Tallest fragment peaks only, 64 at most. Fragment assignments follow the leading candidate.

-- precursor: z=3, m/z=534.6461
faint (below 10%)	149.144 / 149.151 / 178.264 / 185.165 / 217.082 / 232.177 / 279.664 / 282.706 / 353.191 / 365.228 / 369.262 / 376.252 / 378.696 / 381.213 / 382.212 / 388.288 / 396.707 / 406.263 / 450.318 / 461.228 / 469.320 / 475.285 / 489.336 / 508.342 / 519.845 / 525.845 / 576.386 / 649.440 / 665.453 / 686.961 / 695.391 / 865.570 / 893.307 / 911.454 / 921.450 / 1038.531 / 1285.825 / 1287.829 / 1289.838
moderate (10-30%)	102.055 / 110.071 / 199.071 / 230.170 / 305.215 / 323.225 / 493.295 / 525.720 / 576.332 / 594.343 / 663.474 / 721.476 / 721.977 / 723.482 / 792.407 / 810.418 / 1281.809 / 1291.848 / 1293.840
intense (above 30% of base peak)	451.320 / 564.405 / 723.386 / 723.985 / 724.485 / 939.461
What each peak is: {"451.320": "y_1 +K[TMTpro]", "564.405": "y_2 +L", "282.706": "y_2++", "663.474": "y_3 +V", "406.263": "b_1 +[TMTpro]-T", "493.295": "b_2 +S", "594.343": "b_3 +T", "723.386": "b_4 +E", "810.418": "b_5 +S", "939.461": "b_6 +E", "1038.531": "b_7 +V", "475.285": "b_2-H2O", "576.332": "b_3-H2O", "792.407": "b_5-H2O", "921.450": "b_6-H2O", "695.391": "a_4", "199.071": "ES-H2O internal", "217.082": "ES internal", "102.055": "immonium E", "305.215": "intact tag"}
Top candidate: [TMTpro]-TSTESEVLK[TMTpro] (confident)
Monoisotopic mass: 1600.9169 Da; Error: -0.3 ppm; Intensity explained: 51%; Bond coverage: 8 of 8; From protein: C-1-tetrahydrofolate synthase, cytoplasmic (Mthfd1, Q922D8); Protein positions: 75-83; Precursor neutral mass: 1600.916 Da; Residues whose order the peaks leave open: none

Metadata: Taxon: Mus musculus. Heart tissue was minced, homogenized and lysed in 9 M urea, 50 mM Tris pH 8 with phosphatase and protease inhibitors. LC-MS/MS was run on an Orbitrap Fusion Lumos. Sample conditions: material: heart. Proteolytic enzyme: trypsin. Mass spectrometer Orbitrap Fusion Lumos, fragmentation HCD.